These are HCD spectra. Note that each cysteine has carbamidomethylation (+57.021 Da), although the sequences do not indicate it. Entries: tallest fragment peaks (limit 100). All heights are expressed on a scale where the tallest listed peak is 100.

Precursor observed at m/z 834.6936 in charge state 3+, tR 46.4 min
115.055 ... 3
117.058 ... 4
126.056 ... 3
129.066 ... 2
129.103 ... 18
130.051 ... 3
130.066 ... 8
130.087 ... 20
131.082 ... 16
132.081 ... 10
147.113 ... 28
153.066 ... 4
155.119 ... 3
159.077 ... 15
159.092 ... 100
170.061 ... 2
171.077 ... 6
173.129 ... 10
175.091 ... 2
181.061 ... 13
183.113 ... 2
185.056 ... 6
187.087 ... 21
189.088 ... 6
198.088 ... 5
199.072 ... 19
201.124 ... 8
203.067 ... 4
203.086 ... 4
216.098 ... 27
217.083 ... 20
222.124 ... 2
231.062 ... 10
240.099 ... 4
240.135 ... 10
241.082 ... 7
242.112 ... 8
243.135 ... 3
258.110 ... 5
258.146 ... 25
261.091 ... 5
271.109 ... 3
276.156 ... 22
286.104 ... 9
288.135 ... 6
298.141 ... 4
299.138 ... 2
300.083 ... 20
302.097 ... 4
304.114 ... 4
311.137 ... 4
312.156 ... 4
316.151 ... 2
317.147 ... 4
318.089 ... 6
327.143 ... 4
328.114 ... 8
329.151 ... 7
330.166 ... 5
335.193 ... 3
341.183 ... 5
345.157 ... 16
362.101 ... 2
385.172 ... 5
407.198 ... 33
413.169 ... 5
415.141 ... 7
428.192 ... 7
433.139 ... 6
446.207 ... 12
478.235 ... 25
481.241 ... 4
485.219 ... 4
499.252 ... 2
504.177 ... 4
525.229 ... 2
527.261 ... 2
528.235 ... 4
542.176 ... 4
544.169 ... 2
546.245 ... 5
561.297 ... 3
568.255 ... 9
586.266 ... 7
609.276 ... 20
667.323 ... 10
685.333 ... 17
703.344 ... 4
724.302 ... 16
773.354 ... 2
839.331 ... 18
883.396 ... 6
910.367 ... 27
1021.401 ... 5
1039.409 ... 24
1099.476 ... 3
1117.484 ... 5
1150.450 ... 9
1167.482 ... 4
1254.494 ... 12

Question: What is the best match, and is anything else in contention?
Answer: SAWTGTVSESEISQEADDMAMEK (confident, 99%)

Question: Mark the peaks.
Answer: y(1) = 147.113, y(2) = 276.156, y(3) = 407.198, y(4) = 478.235, y(5) = 609.276, y(6) = 724.302, y(7) = 839.331, y(8) = 910.367, y(9) = 1039.409, y(11) = 1254.494, b(2) = 159.077, b(3) = 345.157, b(4) = 446.207, b(7) = 703.344, y(1)-H2O = 129.103, y(1)-NH3 = 130.087, y(2)-H2O = 258.146, y(9)-H2O = 1021.401, y(10)-NH3 = 1150.450, b(3)-H2O = 327.143, b(4)-H2O = 428.192, b(5)-H2O = 485.219, b(6)-H2O = 586.266, b(7)-H2O = 685.333, b(11)-H2O = 1117.484, a(2) = 131.082, int. TV-CO = 173.129, int. MA-CO = 175.091, int. TV-H2O = 183.113, int. SE-CO = 189.088, int. SQ-H2O = 198.088, int. SE-H2O = 199.072, int. TV = 201.124, int. DD-CO = 203.067, int. MA = 203.086, int. SQ = 216.098, int. SE = 217.083, int. DD = 231.062, int. QE-H2O = 240.099, int. EI = 243.135, int. QE = 258.110, int. ME = 261.091, int. SES-H2O = 286.104, int. WT = 288.135, int. VSE-H2O = 298.141, int. ADD = 302.097, int. SES = 304.114, int. SEI-H2O = 312.156, int. VSE = 316.151, int. SEI = 330.166, int. DDM = 362.101, int. ADDM = 433.139, immonium W = 159.092

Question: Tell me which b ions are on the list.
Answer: b2, b3, b4 and b7.

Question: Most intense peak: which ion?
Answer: The peak at m/z 159.092 belongs to immonium W, i.e. the immonium ion of tryptophan.

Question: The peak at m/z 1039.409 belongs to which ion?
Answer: m/z: 1039.409 | Ion: y(9) | Description: the last 9 residues (EADDMAMEK), charge 1+